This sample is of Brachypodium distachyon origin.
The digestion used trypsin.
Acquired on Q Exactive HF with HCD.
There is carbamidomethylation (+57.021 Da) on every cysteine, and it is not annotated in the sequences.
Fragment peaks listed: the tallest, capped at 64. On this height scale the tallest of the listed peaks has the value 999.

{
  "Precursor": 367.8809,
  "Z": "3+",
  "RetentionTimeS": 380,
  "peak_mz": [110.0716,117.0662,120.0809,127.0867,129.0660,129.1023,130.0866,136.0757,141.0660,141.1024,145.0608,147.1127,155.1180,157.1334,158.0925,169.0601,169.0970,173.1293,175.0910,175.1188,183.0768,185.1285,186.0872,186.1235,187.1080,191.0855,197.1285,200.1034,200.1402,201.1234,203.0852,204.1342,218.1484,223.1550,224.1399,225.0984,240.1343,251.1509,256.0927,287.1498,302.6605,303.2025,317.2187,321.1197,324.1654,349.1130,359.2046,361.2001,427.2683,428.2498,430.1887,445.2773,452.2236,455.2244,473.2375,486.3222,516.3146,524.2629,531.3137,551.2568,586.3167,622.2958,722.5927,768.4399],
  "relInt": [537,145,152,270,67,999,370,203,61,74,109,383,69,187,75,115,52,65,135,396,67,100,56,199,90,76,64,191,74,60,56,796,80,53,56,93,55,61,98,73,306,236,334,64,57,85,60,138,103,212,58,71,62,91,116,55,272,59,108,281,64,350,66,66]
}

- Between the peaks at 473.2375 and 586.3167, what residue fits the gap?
  The step is 113.0792; leucine or isoleucine (L/I) has residue mass 113.0841 and matches it.

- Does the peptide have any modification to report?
  Yes - deamidation on N4.

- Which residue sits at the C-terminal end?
  Residue: lysine (K).

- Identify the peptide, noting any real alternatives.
  AKAN[Deamidated]SLAQLGK [95%]

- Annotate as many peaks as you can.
  129.10  y1-H2O
204.13  y2
147.11  y1
130.09  y1-NH3
317.22  y3
516.31  y5
127.09  b3-H2O++
428.25  y4-NH3
186.12  y2-H2O
473.24  b5
427.27  y4-H2O
455.22  b5-H2O
187.11  y2-NH3
200.14  b2
445.28  y4
586.32  b6